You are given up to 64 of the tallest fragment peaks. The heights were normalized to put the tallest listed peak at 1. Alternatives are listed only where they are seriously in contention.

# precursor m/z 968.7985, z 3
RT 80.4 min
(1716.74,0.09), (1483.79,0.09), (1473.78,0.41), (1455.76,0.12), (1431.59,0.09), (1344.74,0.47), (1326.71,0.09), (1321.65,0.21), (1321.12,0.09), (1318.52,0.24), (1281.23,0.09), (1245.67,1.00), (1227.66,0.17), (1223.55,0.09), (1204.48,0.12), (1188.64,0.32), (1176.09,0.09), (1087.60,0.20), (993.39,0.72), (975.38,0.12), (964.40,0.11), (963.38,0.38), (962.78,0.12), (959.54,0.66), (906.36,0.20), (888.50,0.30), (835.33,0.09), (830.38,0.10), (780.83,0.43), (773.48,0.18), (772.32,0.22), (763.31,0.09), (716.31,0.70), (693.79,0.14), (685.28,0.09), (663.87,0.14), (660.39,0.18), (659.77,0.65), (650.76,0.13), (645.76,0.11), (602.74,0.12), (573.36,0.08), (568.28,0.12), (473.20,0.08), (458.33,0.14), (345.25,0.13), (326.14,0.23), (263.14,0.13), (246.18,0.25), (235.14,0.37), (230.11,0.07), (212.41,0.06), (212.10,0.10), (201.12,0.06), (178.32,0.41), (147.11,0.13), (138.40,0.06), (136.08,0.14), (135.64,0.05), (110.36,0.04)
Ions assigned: 147.11 [y1], 246.18 [y2], 345.25 [y3], 458.33 [y4], 573.36 [y5], 660.39 [y6], 773.48 [y7], 888.50 [y8], 959.54 [y9], 1087.60 [y10], 1188.64 [y11], 1245.67 [y12], 1344.74 [y13], 1473.78 [y14], 263.14 [b2], 835.33 [b7], 906.36 [b8], 993.39 [b9], 1204.48 [b11], 1318.52 [b12], 1716.74 [b16], 1227.66 [y12-H2O], 1326.71 [y13-H2O], 663.87 [y13-H2O 2+], 1455.76 [y14-H2O], 975.38 [b9-H2O], 235.14 [a2], 201.12 [internal-LS], 212.10 [internal-PN], 230.11 [internal-TQ], 326.14 [internal-PNN], 136.08 [imm(Y)]
Best match: YVGSFEQASPNNIEVGTQADLSDLVVK + an aluminium ion in place of three protons (+23.958 Da) (site open) (0.90)

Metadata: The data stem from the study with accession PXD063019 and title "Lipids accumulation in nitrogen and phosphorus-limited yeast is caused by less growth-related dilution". Species listed for the study: Yarrowia lipolytica and Rhodotorula toruloides. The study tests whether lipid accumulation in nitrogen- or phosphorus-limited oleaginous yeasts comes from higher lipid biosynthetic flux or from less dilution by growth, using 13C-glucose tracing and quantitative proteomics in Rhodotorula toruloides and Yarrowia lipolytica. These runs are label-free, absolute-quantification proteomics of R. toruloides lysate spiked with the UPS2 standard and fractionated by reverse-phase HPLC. Sample details: strain: IFO0880; material: cells; method: label-free data-dependent acquisition, Orbitrap Fusion Lumos. The digest was prepared with trypsin. The method of fragmentation was HCD.